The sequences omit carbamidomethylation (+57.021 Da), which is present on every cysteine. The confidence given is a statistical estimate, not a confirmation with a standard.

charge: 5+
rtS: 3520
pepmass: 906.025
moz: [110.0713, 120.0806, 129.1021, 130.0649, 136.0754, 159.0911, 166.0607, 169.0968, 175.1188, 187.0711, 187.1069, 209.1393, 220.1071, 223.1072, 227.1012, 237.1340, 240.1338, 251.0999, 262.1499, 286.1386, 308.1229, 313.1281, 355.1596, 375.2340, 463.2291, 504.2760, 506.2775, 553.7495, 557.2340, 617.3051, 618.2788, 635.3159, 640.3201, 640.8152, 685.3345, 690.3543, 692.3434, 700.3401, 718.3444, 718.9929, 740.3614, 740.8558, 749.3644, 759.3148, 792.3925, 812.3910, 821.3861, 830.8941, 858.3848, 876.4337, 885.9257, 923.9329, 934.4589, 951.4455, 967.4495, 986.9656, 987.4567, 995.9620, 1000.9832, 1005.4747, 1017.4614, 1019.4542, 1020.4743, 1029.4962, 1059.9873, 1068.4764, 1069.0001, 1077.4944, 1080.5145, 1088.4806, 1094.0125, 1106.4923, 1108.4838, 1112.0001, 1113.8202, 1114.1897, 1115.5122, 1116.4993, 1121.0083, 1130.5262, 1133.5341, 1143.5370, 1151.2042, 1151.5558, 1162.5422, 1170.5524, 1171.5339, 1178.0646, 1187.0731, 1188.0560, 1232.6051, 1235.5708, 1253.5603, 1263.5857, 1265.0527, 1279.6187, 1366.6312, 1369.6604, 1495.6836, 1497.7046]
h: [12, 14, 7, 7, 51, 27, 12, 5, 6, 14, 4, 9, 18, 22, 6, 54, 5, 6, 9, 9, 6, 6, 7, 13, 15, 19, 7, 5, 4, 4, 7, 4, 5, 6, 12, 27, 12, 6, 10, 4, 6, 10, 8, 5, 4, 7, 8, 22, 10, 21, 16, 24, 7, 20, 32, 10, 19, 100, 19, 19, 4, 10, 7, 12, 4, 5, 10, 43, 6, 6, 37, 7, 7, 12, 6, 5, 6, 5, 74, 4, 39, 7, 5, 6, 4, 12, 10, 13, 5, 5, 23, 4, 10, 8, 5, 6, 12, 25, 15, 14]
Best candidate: VHPEPGTWDSFLEKFMVGEVSYGSWYQHVQEWWELSR (confident, 99%)
Chemical formula: C212H289N51O59S
Monoisotopic mass: 4525.0902 Da
Share of listed intensity explained: 80%
Cleavages seen: 32 of 36
Source protein: Sulfotransferase 1A1 (SULT1A1, P50225)
Order not shown by the fragments: V1-H2, P3-E4, P5-G6, W8-D9
Fragment matches: {"110.07": "imm H", "120.08": "imm F", "136.08": "imm Y", "159.09": "imm W", "169.10": "int VS-H2O", "175.12": "y1", "187.07": "int GE", "187.11": "int VS", "209.14": "a2", "223.11": "int SY-CO", "227.10": "int PE", "237.13": "b2", "251.10": "int SY", "262.15": "y2", "286.14": "int VGE", "308.12": "int SYG", "375.23": "y3", "463.23": "b4", "504.28": "y4", "506.28": "int KFMV", "553.75": "b10^2", "557.23": "int PGTWD", "617.31": "b6", "618.28": "b11-H2O^2", "685.33": "y10^2", "690.35": "y5", "700.34": "b7-H2O", "718.34": "b7", "740.36": "y11-H2O^2", "740.86": "y11-NH3^2", "749.36": "y11^2", "812.39": "b14^2", "830.89": "y12^2", "876.43": "y6", "885.93": "b15^2", "923.93": "y13^2", "951.45": "b16^2", "967.45": "y14^2", "987.46": "y7-H2O", "995.96": "y15^2", "1000.98": "b17^2", "1005.47": "y7", "1019.45": "b9", "1029.50": "b18^2", "1077.49": "y16^2", "1088.48": "b10-H2O", "1094.01": "b19^2", "1106.49": "b10", "1112.00": "y17-H2O^2", "1116.50": "y8-NH3", "1121.01": "y17^2", "1133.53": "y8", "1143.54": "b20^2", "1170.55": "y18^2", "1178.06": "b21-H2O^2", "1187.07": "b21^2", "1232.61": "y9", "1253.56": "b11", "1263.59": "y20^2", "1366.63": "b12", "1369.66": "y10", "1495.68": "b13"}

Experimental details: Organism(s): Homo sapiens. Proteins were proteolysed with trypsin. Frag. method: HCD.